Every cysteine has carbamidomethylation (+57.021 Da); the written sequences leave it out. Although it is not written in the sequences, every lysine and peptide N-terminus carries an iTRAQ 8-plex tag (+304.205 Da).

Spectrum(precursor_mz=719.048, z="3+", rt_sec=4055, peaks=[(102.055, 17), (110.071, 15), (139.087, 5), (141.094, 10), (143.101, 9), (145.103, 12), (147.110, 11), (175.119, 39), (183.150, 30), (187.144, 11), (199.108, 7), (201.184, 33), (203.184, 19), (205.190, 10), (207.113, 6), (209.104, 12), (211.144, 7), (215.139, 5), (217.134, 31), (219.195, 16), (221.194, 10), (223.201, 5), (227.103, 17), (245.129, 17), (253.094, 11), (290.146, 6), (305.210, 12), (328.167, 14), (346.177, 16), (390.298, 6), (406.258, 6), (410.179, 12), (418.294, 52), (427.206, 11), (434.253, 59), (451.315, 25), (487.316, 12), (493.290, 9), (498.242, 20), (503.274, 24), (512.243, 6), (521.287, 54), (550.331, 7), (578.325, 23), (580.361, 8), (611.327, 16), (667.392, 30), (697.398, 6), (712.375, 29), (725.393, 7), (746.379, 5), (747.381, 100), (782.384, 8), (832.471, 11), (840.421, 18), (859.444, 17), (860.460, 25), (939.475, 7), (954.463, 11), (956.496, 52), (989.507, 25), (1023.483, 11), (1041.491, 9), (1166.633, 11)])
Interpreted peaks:
b4: 747.38
b1: 434.25
b2: 521.29
y8: 956.50
y1: 175.12
int(PF-CO): 217.13
int(PL-CO): 183.15
y6: 712.38
b6: 989.51
b5: 860.46
b2-H2O: 503.27
y4: 498.24
int(PE): 227.10
int(PF): 245.13
y7: 859.44
E immonium: 102.06
int(PFT): 346.18
y5: 611.33
H immonium: 110.07
int(PFT-H2O): 328.17
int(AH): 209.10
cleaved tag: 305.21
y3-NH3: 410.18
int(TL-CO): 187.14
int(HD): 253.09
a5: 832.47
y3: 427.21
y10: 1166.63
a2: 493.29
y8-NH3: 939.48
int(PE-CO): 199.11
int(PL): 211.14
y2: 290.15
a1: 406.26
int(TL): 215.14
Sequences that fit:
  ESPEIEPLPFTLAHDR (0.99)
Modified residues: only the fixed ones
Elemental formula: C90[13C]7H151N24[15N]O30
Matched intensity: 66%
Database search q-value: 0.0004
Neutral mass: 2154.122 Da
Stretches of unproven order: P3-E4, P7-L8

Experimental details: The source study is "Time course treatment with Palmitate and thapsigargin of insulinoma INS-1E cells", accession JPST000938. Material from Rattus rattus was analysed. The digest was prepared with trypsin. The measurements used LTQ Orbitrap Velos as the mass spectrometer and HCD for fragmentation.